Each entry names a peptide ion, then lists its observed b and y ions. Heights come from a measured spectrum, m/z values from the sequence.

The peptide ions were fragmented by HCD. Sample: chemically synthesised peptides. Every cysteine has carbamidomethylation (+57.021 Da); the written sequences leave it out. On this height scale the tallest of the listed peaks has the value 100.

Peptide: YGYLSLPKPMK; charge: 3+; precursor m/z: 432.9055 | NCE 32
147.113 : 22 = y1; 221.092 : 46 = b2; 278.153 : 11 = y2; 300.681 : 11 = y5²⁺; 375.206 : 100 = y3
384.155 : 8 = b3; 400.739 : 7 = y7²⁺; 457.281 : 14 = y8²⁺; 503.301 : 10 = y4; 538.812 : 6 = y9²⁺
567.323 : 7 = y10²⁺; 600.354 : 84 = y5; 713.438 : 15 = y6; 800.470 : 52 = y7; 913.554 : 16 = y8

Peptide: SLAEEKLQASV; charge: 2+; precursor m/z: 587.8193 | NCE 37
118.086 : 22 = y1; 201.123 : 100 = b2; 205.118 : 41 = y2; 272.160 : 20 = b3; 276.155 : 3 = y3
401.203 : 7 = b4; 404.214 : 4 = y4; 517.298 : 4 = y5; 530.246 : 7 = b5; 645.393 : 10 = y6
658.341 : 5 = b6; 771.425 : 15 = b7; 774.436 : 9 = y7; 899.483 : 5 = b8; 903.478 : 6 = y8
970.520 : 3 = b9; 974.515 : 10 = y9

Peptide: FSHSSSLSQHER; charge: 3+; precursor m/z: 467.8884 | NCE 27
175.119 : 17 = y1; 221.114 : 17 = y3²⁺; 235.108 : 15 = b2; 285.143 : 3 = y4²⁺; 304.162 : 19 = y2
328.659 : 32 = y5²⁺; 372.167 : 24 = b3; 385.201 : 9 = y6²⁺; 417.193 : 6 = b8²⁺; 428.717 : 6 = y7²⁺
441.220 : 61 = y3; 459.199 : 13 = b4; 472.233 : 30 = y8²⁺; 515.749 : 100 = y9²⁺; 549.752 : 5 = b10²⁺
569.279 : 33 = y4; 584.279 : 77 = y10²⁺; 614.273 : 8 = b11²⁺; 627.795 : 27 = y11²⁺; 633.263 : 16 = b6
656.311 : 42 = y5; 746.347 : 10 = b7; 769.395 : 5 = y6; 833.379 : 5 = b8; 856.427 : 6 = y7
943.459 : 8 = y8; 1030.491 : 5 = y9

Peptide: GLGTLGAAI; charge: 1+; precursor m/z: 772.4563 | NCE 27
132.102 : 3 = y1; 171.113 : 14 = b2; 203.139 : 21 = y2; 228.134 : 11 = b3; 274.176 : 8 = y3
329.182 : 83 = b4; 331.198 : 19 = y4; 442.266 : 63 = b5; 444.282 : 65 = y5; 499.287 : 22 = b6
545.329 : 13 = y6; 570.325 : 95 = b7; 602.351 : 27 = y7; 641.362 : 100 = b8; 715.435 : 3 = y8

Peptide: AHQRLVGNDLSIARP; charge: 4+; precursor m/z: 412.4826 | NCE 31
116.071 : 5 = y1; 209.103 : 44 = b2; 228.650 : 3 = y4²⁺; 247.135 : 6 = b4²⁺; 272.166 : 6 = y5²⁺
272.172 : 6 = y2; 303.677 : 10 = b5²⁺; 337.162 : 4 = b3; 343.209 : 73 = y3; 353.211 : 21 = b6²⁺
381.722 : 10 = b7²⁺; 397.879 : 1 = b11³⁺; 438.744 : 25 = b8²⁺; 456.293 : 46 = y4; 493.263 : 5 = b4
496.257 : 100 = b9²⁺; 543.325 : 99 = y5; 552.799 : 3 = b10²⁺; 596.315 : 2 = b11²⁺; 606.347 : 7 = b5
705.415 : 7 = b6; 762.437 : 4 = b7; 876.480 : 2 = b8; 991.507 : 12 = b9